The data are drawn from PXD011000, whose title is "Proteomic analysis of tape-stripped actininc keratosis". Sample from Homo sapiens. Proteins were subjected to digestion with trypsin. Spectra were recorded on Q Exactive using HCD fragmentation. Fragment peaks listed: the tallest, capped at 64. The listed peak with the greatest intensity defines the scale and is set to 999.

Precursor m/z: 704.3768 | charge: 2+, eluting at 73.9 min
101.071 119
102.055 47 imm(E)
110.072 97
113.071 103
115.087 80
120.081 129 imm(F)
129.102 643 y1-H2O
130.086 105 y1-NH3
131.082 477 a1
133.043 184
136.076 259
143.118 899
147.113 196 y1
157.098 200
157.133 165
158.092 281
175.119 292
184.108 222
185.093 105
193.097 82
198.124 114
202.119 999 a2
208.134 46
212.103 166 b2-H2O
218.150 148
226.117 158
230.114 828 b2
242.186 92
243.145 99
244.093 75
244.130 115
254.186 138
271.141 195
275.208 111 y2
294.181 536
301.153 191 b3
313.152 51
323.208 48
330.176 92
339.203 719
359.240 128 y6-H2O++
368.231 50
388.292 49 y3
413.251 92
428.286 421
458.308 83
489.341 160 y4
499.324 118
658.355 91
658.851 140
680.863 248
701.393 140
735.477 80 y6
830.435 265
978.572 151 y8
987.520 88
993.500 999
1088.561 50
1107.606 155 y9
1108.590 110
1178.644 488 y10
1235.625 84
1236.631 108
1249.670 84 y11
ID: (cam)-TAAENEFVTLKK
ID confidence: favoured